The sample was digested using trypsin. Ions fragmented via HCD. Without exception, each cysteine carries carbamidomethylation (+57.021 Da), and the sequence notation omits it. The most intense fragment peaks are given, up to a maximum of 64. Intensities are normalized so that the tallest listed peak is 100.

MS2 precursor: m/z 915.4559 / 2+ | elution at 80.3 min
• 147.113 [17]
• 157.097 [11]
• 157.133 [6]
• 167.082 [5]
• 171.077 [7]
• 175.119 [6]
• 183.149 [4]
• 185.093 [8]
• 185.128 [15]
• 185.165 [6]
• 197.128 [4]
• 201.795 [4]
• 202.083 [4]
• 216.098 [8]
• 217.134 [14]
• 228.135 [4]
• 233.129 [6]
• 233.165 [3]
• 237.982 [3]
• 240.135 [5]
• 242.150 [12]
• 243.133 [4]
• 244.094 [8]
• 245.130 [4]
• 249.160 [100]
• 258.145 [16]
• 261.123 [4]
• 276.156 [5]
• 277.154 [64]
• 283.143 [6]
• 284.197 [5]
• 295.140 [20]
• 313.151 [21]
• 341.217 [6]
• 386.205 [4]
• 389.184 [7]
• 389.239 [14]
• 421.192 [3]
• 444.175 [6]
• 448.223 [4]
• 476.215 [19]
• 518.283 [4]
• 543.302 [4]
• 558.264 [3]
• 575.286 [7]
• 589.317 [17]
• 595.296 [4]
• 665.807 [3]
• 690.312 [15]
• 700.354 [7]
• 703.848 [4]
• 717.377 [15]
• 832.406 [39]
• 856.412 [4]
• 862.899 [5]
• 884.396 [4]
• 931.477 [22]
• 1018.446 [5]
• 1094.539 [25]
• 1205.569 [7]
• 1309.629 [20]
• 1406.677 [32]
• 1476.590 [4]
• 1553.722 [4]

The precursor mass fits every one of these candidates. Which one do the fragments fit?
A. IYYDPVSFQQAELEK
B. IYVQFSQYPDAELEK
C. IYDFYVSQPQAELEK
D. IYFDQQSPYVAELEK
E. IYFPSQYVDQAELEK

Candidate E. b and y ions with a match: 8 for A, 7 for B, 8 for C, 9 for D and 13 for E.

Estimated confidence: secure
Explained peaks: 147.113 y(1) | 157.097 int PS-28 | 167.082 int PS-18 | 185.093 int PS | 216.098 int SQ | 217.134 int FP-28 | 243.133 int EL | 244.094 int DQ | 245.130 int FP | 249.160 a(2) | 258.145 y(2)-18 | 276.156 y(2) | 277.154 b(2) | 295.140 int PSQ-18 | 313.151 int PSQ | 389.239 y(3) | 444.175 int DQAE | 476.215 int PSQY | 518.283 y(4) | 575.286 int PSQYV | 589.317 y(5) | 690.312 int PSQYVD | 700.354 y(6)-17 | 703.848 y(12)^2 | 717.377 y(6) | 832.406 y(7) | 931.477 y(8) | 1094.539 y(9) | 1205.569 y(10)-17 | 1309.629 y(11) | 1406.677 y(12)